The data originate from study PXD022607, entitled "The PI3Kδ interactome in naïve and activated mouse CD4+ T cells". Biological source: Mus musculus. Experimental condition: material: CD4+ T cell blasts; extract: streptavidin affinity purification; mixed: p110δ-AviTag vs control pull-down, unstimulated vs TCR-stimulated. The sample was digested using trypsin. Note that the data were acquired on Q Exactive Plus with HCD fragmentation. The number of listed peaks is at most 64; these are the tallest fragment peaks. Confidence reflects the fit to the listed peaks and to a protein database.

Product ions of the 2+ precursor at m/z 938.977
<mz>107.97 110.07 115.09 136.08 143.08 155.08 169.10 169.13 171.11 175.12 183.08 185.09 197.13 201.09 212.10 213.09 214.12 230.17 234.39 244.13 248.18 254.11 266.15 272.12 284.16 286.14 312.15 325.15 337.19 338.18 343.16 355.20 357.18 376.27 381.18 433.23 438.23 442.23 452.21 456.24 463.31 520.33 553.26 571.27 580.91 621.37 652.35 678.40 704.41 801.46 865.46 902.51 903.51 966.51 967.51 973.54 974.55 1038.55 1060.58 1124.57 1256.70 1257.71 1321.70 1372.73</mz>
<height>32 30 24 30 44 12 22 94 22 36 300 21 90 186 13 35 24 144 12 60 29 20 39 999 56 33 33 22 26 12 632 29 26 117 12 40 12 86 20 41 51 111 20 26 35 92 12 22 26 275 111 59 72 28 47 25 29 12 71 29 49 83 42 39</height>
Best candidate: (+42.01)-SAAAVDPVSATPM(+15.99)TGSK(+229.16) (0.99)
Modified residues: acetylation on the N-terminus, oxidation on M13 and a TMT 6/10/11-plex tag on K17
Elemental formula: C76[13C]4H134N19[15N]O29S
Intensity explained: 84%
Backbone bonds with an ion: 11 of 16
Taxon: Mus musculus
Neutral mass: 1875.939 Da
Residues whose order the peaks leave open: S1-A2, D6-V8, S9-A10, P12-M13
Identified fragments:
- 376.27: y1
- 463.31: y2
- 520.33: y3
- 621.37: y4
- 865.46: y6
- 966.51: y7
- 1124.57: y9
- 201.09: b2
- 272.12: b3
- 343.16: b4
- 442.23: b5
- 704.41: y5-CH4SO
- 801.46: y6-CH4SO
- 902.51: y7-CH4SO
- 1060.58: y9-CH4SO
- 1256.70: y11-CH4SO
- 183.08: b2-H2O
- 254.11: b3-H2O
- 325.15: b4-H2O
- 244.13: a3
- 115.09: AA-CO internal
- 143.08: AA internal
- 169.13: PV-CO internal
- 171.11: AV internal
- 185.09: DP-CO internal
- 197.13: PV internal
- 213.09: DP internal
- 214.12: AAA internal
- 266.15: PVS-H2O internal
- 284.16: PVS internal
- 286.14: AVD internal
- 312.15: VDP internal
- 355.20: PVSA internal
- 357.18: AAVD internal
- 456.24: PVSAT internal
- 230.17: whole tag